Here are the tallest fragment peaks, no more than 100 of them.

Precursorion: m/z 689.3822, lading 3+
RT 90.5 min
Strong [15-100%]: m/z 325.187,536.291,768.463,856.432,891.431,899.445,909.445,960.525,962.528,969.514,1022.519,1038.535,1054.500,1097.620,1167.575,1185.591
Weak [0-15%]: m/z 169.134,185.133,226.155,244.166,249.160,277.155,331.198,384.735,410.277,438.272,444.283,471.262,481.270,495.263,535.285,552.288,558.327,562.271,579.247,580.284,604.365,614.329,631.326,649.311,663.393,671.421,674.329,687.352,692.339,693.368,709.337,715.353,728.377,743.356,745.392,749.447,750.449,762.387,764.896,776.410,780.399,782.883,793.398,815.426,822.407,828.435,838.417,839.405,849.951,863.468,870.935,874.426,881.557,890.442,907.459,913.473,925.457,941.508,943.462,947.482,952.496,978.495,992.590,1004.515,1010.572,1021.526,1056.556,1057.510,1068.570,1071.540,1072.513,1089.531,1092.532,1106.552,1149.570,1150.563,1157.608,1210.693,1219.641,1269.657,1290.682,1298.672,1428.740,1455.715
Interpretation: LYLSHNQLSEIPLNLPKS (99%)
Modified residues: none
Elemental formula: C94H152N24O28
Precursor mass error: +1.9 ppm
Share of listed intensity explained: 47%
Bonds covered: 11 of 17
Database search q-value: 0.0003
Protein: Asporin (Aspn, Q99MQ4)
Location: 148-165
Species: Mus musculus
Specificity: one end was not made by the enzyme
Residues whose order the peaks leave open: L1-Y2, L3-H5, P12-L13, P16-S18
Annotation: 226.155: int PK, 249.160: a2, 277.155: b2, 325.187: int PLN, 331.198: y3, 384.735: y7^2+, 438.272: int IPLN, 444.283: y4, 558.327: y5, 614.329: b5, 728.377: b6, 750.449: y7-H2O, 768.463: y7, 828.435: a7, 838.417: b7-H2O, 839.405: b7-NH3, 856.432: b7, 881.557: y8, 952.496: b8-NH3, 969.514: b8, 992.590: y9-H2O, 1038.535: b9-H2O, 1056.556: b9, 1097.620: y10, 1167.575: b10-H2O, 1185.591: b10, 1210.693: y11, 1298.672: b11

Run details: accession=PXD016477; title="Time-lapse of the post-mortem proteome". Origin (species): Mus musculus. Experimental condition: strain: CBB6F1; material: mandible (dentary); genotype: wild type; treatment: post-mortem at 21 °C; time: 24 h post-mortem. The proteins had been digested by trypsin. Instrument = Q Exactive.